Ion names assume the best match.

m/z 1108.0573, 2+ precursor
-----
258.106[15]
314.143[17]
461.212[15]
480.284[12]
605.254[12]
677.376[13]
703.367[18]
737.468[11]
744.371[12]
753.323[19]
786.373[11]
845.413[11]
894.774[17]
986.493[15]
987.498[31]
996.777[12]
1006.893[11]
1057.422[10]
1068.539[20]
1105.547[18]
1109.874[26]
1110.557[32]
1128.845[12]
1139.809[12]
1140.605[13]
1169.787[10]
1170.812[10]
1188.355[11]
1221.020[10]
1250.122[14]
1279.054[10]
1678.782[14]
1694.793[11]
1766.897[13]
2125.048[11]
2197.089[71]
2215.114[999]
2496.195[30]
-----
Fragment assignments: 986.49 y8; 314.14 b3 +QNA; 461.21 b4 +F; 753.32 b6 +YE; 1766.90 b15-NH3; 2215.11 precursor
Top candidate: QNAFYEILHLPNLTEEQR, 60%
Neutral mass: 2214.100 Da

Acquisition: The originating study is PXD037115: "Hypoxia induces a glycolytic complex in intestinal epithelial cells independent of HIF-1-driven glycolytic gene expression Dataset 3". Sample organism: Homo sapiens. Recorded for this sample: strain: Caco-2; material: cells. Proteolysis was carried out with trypsin. MS instrument: Q Exactive. Fragment peaks have been charge-reduced to 1+ wherever their charge could be determined.